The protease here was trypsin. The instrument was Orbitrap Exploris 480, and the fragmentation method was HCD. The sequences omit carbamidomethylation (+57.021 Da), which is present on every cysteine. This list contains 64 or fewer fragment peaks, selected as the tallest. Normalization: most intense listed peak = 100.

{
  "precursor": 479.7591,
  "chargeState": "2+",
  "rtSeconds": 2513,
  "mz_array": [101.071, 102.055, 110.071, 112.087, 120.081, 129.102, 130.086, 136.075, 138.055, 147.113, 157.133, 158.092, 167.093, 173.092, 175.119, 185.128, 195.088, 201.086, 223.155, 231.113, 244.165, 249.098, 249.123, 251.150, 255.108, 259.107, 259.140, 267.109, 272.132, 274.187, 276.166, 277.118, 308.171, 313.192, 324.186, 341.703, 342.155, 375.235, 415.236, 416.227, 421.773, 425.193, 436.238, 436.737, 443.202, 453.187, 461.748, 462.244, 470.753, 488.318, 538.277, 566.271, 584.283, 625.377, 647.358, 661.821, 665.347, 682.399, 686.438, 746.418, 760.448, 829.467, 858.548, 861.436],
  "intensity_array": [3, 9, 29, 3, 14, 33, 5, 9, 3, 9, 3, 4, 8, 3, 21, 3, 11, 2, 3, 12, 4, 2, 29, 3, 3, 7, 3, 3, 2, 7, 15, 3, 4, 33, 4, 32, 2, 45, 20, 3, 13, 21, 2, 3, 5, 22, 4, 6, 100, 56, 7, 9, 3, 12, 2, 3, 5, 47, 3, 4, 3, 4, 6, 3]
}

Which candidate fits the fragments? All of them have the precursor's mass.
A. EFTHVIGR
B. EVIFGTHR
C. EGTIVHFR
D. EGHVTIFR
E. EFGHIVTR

E, that is, EFGHIVTR.

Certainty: secure, 99%
Annotated peaks: 102.06 [a1]; 110.07 [imm. H]; 112.09 [imm. R-NH3]; 120.08 [imm. F]; 158.09 [y1-NH3]; 167.09 [int(GH-CO)]; 175.12 [y1]; 195.09 [int(GH)]; 223.16 [int(HI-CO)]; 249.12 [a2]; 251.15 [int(HI)]; 259.11 [b2-H2O]; 259.14 [y2-NH3]; 276.17 [y2]; 277.12 [b2]; 308.17 [int(GHI)]; 313.19 [y5^2]; 341.70 [y6^2]; 342.16 [int(FGH)]; 375.24 [y3]; 415.24 [y7^2]; 453.19 [b4-H2O]; 470.75 [prec-H2O^2]; 488.32 [y4]; 566.27 [b5-H2O]; 584.28 [b5]; 625.38 [y5]; 682.40 [y6]; 829.47 [y7]